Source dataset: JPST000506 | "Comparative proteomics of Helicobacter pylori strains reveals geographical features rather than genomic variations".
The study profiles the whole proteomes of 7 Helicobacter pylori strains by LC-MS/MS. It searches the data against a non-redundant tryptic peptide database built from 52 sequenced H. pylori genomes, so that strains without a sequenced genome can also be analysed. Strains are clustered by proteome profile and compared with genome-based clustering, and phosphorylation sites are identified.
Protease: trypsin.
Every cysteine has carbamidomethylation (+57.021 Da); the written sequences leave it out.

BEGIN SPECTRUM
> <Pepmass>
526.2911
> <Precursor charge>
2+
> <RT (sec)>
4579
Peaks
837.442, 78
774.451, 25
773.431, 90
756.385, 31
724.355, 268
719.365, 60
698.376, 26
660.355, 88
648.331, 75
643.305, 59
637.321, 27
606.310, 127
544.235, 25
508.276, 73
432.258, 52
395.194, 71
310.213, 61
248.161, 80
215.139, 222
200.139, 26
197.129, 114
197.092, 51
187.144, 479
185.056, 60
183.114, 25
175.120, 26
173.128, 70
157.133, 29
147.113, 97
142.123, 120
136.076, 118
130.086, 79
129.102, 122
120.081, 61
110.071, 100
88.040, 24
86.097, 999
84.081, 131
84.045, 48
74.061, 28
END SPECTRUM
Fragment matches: y1 +K at 147.11; y2 +T at 248.16; y3 +M(ox) at 395.19; y4 +I at 508.28; y5 +E at 637.32; y6 +S at 724.36; y7 +I at 837.44; b2 +IT at 215.14; y1-H2O at 129.10; y1-NH3 at 130.09; y6-CH4SO at 660.36; b2-H2O at 197.13; b3-H2O at 310.21; a2 at 187.14; imm. T at 74.06; imm. E-H2O at 84.05; imm. K-NH3 at 84.08; imm. L/I at 86.10
Best hit: ITISEIM(ox)TK (confidence 99%)
Modifications: oxidation on M7
Calculated mass: 1050.5631 Da
Precursor mass error: +4.3 ppm
Intensity explained: 71%
Cleavages seen: 7 of 8
Order not fixed by the main ion series: I1-T2
Likely co-fragmented peptide: KNDADVLVATDVASR, charge 3, m/z 525.28; its peaks: y1 at 175.12; y4 at 432.26; b5 at 544.24; b6 at 643.31; y6 at 648.33; y7 at 719.37; b7 at 756.39